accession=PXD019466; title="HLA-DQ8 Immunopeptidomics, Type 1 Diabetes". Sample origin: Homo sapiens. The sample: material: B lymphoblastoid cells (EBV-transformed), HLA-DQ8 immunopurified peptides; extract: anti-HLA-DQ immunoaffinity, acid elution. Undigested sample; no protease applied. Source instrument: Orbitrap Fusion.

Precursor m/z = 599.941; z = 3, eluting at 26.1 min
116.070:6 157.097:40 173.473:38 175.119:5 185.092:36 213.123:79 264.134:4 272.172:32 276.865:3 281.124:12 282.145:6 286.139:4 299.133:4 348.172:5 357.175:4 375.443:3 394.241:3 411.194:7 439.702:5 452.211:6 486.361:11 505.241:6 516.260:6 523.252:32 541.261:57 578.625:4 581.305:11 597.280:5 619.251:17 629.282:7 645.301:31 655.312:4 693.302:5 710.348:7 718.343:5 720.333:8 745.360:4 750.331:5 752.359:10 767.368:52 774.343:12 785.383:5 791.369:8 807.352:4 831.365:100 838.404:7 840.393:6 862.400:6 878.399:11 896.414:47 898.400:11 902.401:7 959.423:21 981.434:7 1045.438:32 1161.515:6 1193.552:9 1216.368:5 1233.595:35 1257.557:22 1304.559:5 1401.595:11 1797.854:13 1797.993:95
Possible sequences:
* SPPSTAPGGSGAGEERM(+15.99)PP (0.99)
Elemental formula: C73H116N22O29S
Bonds covered: 12 of 18
Source protein: Interleukin-2 receptor subunit beta (IL2RB, P14784)
Residues whose order the peaks leave open: S1-P2, S4-A6, P7-G9, R16-M17
Peak labels:
| m/z | ion |
|---|---|
| 116.070 | y1 |
| 157.097 | a2 |
| 185.092 | b2 |
| 213.123 | y2 |
| 264.134 | b3-H2O |
| 282.145 | b3 |
| 286.139 | internal PST |
| 299.133 | internal PGGS |
| 357.175 | internal PSTA |
| 452.211 | b5-H2O |
| 516.260 | y4 |
| 523.252 | b6-H2O |
| 541.261 | b6 |
| 581.305 | y5-CH4SO |
| 597.280 | y13-CH4SO^2 |
| 629.282 | y13^2 |
| 645.301 | y5 |
| 710.348 | y6-CH4SO |
| 750.331 | y16-NH3^2 |
| 752.359 | b9 |
| 767.368 | y7-CH4SO |
| 774.343 | y6 |
| 831.365 | y7 |
| 838.404 | y8-CH4SO |
| 878.399 | b11-H2O |
| 896.414 | b11 |
| 902.401 | y8 |
| 959.423 | y9 |
| 1193.552 | y13-CH4SO |
| 1257.557 | y13 |